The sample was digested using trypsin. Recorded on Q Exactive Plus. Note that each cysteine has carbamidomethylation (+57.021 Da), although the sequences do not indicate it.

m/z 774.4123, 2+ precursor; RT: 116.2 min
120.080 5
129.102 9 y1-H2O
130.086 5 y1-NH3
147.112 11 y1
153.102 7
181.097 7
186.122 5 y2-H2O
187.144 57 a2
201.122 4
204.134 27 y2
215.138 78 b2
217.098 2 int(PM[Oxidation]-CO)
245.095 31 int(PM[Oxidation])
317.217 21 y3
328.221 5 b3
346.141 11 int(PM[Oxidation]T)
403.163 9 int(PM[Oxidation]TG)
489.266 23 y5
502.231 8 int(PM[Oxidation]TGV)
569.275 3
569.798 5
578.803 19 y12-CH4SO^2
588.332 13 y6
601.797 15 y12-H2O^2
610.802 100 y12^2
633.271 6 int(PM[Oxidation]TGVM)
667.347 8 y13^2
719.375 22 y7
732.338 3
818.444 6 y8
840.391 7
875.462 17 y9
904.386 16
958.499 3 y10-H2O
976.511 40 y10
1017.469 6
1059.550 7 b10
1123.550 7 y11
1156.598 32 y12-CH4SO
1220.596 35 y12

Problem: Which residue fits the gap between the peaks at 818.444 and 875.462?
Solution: Here the gap is 57.018, a match for glycine (G) with its residue mass of 57.021.

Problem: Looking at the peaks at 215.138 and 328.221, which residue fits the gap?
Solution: Peak-to-peak difference 113.083; matches leucine or isoleucine (L/I), residue mass 113.084.

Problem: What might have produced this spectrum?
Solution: TLLPM[Oxidation]TGVMVGDIGK
Reliability: 0.99

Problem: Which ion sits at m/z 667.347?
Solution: Ion: y13^2. m/z: 667.347. Corresponds to the last 13 residues (LPMTGVMVGDIGK), charge 2+.